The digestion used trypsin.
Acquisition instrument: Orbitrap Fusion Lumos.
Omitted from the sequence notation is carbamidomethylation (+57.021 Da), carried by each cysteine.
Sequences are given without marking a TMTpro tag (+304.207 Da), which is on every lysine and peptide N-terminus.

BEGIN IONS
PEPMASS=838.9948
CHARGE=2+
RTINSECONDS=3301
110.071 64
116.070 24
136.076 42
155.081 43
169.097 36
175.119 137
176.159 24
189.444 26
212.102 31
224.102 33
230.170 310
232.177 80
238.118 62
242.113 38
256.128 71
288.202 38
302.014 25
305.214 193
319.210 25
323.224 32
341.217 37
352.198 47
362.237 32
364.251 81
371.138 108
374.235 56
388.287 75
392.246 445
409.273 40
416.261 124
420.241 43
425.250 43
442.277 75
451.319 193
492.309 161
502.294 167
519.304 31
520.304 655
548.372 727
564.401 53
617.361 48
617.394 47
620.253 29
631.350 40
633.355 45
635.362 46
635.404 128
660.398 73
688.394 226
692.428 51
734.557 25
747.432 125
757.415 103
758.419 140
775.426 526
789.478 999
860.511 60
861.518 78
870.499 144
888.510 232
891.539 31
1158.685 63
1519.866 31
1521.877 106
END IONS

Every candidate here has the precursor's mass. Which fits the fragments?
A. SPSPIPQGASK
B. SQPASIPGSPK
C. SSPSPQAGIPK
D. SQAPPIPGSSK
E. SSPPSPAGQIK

Final answer: B, SQPASIPGSPK. Totals of matched b and y ions: 3 for A, 11 for B, 3 for C, 4 for D and 3 for E.

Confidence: near certain
Fragment ions: 155.081 (internal-PG), 169.097 (internal-PA), 224.102 (internal-PGS-H2O), 238.118 (internal-PAS-H2O), 242.113 (internal-PGS), 256.128 (internal-PAS), 305.214 (intact tag), 364.251 (a1), 392.246 (b1), 451.319 (y1), 492.309 (a2), 502.294 (b2-H2O), 520.304 (b2), 548.372 (y2), 617.361 (b3), 617.394 (y3-H2O), 635.404 (y3), 660.398 (a4), 688.394 (b4), 692.428 (y4), 747.432 (a5), 757.415 (b5-H2O), 775.426 (b5), 789.478 (y5), 860.511 (a6), 870.499 (b6-H2O), 888.510 (b6)